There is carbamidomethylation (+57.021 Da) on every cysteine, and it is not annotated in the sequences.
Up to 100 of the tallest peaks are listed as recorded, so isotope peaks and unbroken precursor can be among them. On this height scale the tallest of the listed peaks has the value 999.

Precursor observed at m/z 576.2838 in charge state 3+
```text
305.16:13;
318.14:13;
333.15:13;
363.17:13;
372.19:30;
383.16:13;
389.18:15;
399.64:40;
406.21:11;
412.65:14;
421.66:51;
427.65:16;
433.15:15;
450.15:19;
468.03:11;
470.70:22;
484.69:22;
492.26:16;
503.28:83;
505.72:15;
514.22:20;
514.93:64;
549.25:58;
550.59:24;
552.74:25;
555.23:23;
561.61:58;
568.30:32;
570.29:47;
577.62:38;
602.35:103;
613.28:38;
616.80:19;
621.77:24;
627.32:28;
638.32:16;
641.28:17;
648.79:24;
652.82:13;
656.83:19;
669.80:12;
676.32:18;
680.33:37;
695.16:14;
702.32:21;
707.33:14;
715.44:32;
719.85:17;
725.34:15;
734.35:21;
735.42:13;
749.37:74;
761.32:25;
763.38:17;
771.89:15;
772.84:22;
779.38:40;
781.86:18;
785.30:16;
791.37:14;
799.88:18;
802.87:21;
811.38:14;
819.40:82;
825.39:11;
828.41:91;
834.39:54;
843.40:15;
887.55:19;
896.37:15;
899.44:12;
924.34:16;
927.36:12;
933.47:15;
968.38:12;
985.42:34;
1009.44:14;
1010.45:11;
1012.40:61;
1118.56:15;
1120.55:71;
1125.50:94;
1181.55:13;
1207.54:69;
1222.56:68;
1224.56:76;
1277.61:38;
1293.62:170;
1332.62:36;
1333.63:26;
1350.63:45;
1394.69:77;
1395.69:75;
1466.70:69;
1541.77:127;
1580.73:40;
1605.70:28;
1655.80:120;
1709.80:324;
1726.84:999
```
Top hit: ANFTGTPDGLIVIENK plus a calcium ion in place of two protons (+37.947 Da), site not determined
Estimated confidence: 90%
Protein: RagB/SusD domain protein (Fjoh_0404, A5FMX2)
Residues: 115-130
Species: Flavobacterium johnsoniae
Neutral mass: 1725.830 Da
Annotation: prec+ = 1726.84, y12+ = 1293.62, y14+ = 1541.77, y15+ = 1655.80, y5+ = 602.35, b11+ = 1125.50, y15++ = 828.41, y4+ = 503.28, y15-H2O++ = 819.40, y13+ = 1394.69, b12+ = 1224.56, y13+ isotope = 1395.69, b14+ = 1466.70, b12-NH3+ = 1207.54, b10+ = 1012.40, prec-H2O+++ = 570.29, b15+ = 1580.73, y6+ = 715.44, y10++ = 568.30, y3-H2O+ = 372.19, y12-H2O++ = 638.32, y10-NH3+ = 1118.56, a3+ = 305.16, internal-NFT = 363.17, b3+ = 333.15

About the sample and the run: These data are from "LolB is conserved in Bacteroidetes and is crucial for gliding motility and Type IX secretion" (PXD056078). Taxonomy: Flavobacterium johnsoniae. Membranes pelleted by ultracentrifugation, inner membrane solubilized with N-lauroylsarcosine; FASP trypsin digestion; nanoElute2 60 min gradient, C18 25 cm column; timsTOF Pro PASEF; PEAKS label-free quantification. The protease here was trypsin. Mass spectrometer: timsTOF Pro.